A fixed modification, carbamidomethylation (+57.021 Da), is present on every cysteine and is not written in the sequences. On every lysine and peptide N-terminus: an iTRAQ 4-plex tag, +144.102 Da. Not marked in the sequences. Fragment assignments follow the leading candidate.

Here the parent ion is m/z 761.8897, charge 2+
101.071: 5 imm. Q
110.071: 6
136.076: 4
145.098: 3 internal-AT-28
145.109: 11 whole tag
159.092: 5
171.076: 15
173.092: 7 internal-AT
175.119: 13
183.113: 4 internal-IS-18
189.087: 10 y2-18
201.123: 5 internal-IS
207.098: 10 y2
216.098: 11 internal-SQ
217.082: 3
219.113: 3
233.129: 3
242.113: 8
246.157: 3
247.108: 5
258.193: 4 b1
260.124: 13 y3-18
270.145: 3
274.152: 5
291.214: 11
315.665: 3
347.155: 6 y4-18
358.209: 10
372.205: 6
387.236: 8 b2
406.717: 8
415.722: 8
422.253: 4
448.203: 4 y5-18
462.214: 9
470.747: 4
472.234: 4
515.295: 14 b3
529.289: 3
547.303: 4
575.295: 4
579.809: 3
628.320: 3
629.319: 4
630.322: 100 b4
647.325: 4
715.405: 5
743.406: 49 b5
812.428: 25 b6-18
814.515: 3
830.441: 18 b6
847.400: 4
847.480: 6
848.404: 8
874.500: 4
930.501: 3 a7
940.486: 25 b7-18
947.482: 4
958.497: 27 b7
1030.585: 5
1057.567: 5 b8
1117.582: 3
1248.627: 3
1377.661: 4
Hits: {"LEQDISQVTSATS": "almost certain"}
Modified residues: only the fixed ones
Chemical formula: C60[13C]3H107N16[15N]O26
Cleavages seen: 9 of 12
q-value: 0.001
Taxon: Mus musculus
Observed mass: 1521.765 Da
Residues the ladder does not order: T9-A11, T12-S13

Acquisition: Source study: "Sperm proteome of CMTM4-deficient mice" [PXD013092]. Sample from Mus musculus. Sample conditions: material: sperm; itraq mix: Cmtm4 knockout and wild type. The peptides come from proteins digested with trypsin. Acquisition instrument: Q Exactive.